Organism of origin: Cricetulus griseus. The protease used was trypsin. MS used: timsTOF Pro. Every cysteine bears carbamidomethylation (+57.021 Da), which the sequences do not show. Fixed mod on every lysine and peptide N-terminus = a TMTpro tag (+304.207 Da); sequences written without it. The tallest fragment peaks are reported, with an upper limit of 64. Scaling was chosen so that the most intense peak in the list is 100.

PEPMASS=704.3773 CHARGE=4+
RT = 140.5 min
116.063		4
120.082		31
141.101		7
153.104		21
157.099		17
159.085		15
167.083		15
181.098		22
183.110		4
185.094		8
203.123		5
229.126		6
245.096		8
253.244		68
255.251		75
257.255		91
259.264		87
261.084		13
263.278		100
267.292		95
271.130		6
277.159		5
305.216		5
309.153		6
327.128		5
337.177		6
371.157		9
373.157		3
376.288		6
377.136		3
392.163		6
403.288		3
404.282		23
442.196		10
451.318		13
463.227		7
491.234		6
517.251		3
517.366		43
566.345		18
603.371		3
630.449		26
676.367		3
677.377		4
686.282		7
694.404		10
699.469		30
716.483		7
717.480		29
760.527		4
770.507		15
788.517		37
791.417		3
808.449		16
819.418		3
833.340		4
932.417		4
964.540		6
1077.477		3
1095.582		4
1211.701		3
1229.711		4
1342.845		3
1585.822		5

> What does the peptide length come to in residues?
Residues: 21.

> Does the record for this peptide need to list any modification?
Yes. What should be reported: oxidation on M12.

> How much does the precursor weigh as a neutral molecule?
2813.480 Da [(m/z − 1.00728) × 4].

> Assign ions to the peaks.
b2 (517.37) | b5 (788.52) | imm(F) (120.08) | b4-18 (699.47) | b4 (717.48) | b3 (630.45) | b1 (404.28) | y2 (566.35) | y4 (808.45) | b5-18 (770.51) | y1 (451.32) | y3 (694.40) | int PSAD (371.16) | int PM(ox)FV (491.23) | y6 (964.54) | a1 (376.29) | int PM(ox)F (392.16) | y11 (1585.82) | tag ion (305.22) | y3-17 (677.38) | y7 (1095.58) | a5 (760.53) | b10 (1229.71) | b10-18 (1211.70) | y4-17 (791.42)

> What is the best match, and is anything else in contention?
VIISAPSADAPM(ox)FVMGVNQDK 0.85 or VIISAPSADAPMFVM(ox)GVNQDK 0.10
The doubt is over which residue is modified.

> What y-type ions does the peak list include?
y1, y2, y3, y4, y6, y7 and y11.

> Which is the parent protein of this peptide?
Glyceraldehyde-3-phosphate dehydrogenase (GAPDH, P17244), residues 117 to 137 (shared; other genes: 7).

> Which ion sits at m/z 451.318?
Ion y1 is the peak at m/z 451.318: the last residue (K), charge 1+.

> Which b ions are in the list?
b1, b2, b3, b4, b5 and b10.